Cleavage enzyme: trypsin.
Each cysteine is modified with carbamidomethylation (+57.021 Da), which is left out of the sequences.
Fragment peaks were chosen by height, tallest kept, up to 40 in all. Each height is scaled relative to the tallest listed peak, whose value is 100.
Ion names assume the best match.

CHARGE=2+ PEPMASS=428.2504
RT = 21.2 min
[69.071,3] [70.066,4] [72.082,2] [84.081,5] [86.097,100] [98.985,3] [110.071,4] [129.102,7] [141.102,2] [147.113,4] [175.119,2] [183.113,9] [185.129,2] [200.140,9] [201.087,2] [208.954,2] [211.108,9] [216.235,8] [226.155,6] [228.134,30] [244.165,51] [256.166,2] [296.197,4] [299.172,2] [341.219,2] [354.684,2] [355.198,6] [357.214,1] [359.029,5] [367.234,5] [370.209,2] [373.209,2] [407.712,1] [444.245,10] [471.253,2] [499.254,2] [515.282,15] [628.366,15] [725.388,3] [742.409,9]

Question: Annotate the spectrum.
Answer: y1 at 147.113 | y2 at 244.165 | y3 at 373.209 | y4 at 444.245 | y5 at 515.282 | y6 at 628.366 | y7 at 742.409 | b2 at 228.134 | b3 at 341.219 | y1-H2O at 129.102 | y2-H2O at 226.155 | y3-H2O at 355.198 | y7-NH3 at 725.388 | b2-NH3 at 211.108 | a2 at 200.140 | internal LA at 185.129 | internal AE at 201.087 | internal LAA at 256.166 | internal NLA at 299.172 | internal NLAA at 370.209 | immonium P at 70.066 | immonium K-NH3 at 84.081 | immonium L/I at 86.097

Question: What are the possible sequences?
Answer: INLAAEPK
P(correct): 99%
Other candidates: none